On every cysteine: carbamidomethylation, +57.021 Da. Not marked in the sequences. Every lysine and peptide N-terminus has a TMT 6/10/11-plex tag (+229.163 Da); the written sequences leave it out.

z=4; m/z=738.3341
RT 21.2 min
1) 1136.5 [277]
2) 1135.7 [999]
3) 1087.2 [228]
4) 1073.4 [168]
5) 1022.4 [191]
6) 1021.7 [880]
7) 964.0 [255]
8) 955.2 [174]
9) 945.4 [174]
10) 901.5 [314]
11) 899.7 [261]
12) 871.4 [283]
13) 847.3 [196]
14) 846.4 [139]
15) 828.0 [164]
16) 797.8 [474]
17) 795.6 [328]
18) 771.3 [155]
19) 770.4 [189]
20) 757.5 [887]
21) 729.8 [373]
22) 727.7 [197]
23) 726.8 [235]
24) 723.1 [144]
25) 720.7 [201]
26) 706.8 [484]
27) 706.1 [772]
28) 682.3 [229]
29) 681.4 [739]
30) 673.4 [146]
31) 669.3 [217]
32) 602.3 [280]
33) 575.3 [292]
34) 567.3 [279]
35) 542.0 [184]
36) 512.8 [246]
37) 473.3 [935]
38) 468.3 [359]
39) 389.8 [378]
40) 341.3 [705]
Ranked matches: {"THVNPMDEEENEVN[Deamidated]HVNGEQENR": 0.50, "THVNPMDEEENEVNHVN[Deamidated]GEQENR": 0.20, "THVNPMDEEEN[Deamidated]EVNHVNGEQENR": 0.15, "THVNPMDEEENEVNHVNGEQEN[Deamidated]R": 0.10}
From protein: WD repeat-containing protein 48 (WDR48, Q8TAF3)
Residues: 477-499
Taxon: Homo sapiens
Precursor neutral mass: 2949.307 Da
Fragment ions (best match): 1135.7 -> y19++ | 473.3 -> y8++ | 757.5 -> y19+++ | 1021.7 -> y17++ | 681.4 -> b4 | 341.3 -> b4++ | 389.8 -> b5++ | 468.3 -> b2 | 795.6 -> y20+++ | 567.3 -> b3 | 1136.5 -> b8-NH3 | 899.7 -> y15++ | 964.0 -> y16++ | 512.8 -> b7++ | 682.3 -> b4 isotope | 1087.2 -> y18++ | 770.4 -> y13++ | 542.0 -> y9++ | 945.4 -> y8 | 828.0 -> b12++ | 846.4 -> y7

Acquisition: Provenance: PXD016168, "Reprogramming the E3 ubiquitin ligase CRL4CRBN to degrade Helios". Derived from Homo sapiens. Recorded for this sample: run type: fraction series; strain: Jurkat; material: cells; health: T-cell acute lymphoblastic leukemia cell line; time: 4 hours; tmt channels: vehicle (DMSO) x3, ALV1 1 µM, ALV2 1 µM; fraction: 1. Digestion protease: trypsin. Instrument: Orbitrap Fusion Lumos, CID. The fragment scans are low resolution (about ±0.5 m/z).